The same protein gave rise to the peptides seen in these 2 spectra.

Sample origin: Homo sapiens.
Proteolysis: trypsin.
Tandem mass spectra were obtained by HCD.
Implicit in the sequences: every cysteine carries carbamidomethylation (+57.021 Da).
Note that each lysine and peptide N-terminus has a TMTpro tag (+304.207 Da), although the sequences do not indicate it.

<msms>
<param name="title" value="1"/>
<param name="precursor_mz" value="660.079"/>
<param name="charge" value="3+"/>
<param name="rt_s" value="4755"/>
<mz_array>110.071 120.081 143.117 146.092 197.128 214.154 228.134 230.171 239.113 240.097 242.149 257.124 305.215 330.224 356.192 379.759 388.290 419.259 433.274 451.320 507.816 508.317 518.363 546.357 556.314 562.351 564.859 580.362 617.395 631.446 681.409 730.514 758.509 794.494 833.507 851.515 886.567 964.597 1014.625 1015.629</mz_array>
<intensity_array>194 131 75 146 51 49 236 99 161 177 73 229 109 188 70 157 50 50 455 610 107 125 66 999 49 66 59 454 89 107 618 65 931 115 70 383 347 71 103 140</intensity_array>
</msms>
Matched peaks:
451.32: y1
580.36: y2
681.41: y3
794.49: y4
851.52: y5
964.60: y6
433.27: b1
546.36: b2
758.51: b4
886.57: b5
1014.63: b6
562.35: y2-H2O
833.51: y5-H2O
518.36: a2
631.45: a3
730.51: a4
214.15: internal-QL-CO
228.13: internal-VQ
242.15: internal-QL
257.12: internal-QQ
356.19: internal-VQQ
305.22: intact tag
Call: QLLVQQLGLTEK
Confidence in the match: 99%

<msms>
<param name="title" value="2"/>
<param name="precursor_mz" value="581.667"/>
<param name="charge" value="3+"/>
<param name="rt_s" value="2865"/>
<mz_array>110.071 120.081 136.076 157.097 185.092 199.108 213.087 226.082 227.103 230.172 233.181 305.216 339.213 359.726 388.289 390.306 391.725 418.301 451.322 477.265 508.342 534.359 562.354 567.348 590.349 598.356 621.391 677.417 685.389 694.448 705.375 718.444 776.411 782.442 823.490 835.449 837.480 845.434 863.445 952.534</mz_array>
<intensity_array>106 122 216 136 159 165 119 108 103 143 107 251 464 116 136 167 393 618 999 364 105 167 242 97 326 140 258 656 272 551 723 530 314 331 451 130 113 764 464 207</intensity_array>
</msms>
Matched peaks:
451.32: y1
677.42: y3
339.21: y3²⁺
418.30: b1
694.45: b3
823.49: b4
952.53: b5
562.35: y2-H2O
390.31: a1
136.08: Y immonium
305.22: intact tag
Call: IYLEENPEK
Confidence in the match: 98%
Probably co-isolated: GDLDASVPSM(ox)K, 3+, precursor 581.98. Ions: b2 477.27, b3 590.35, y2 598.36, y3 685.39, b4 705.38, b5 776.41, y4 782.44, b6 863.45

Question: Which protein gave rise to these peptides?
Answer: Rho guanine nucleotide exchange factor 12 (ARHGEF12, Q9NZN5).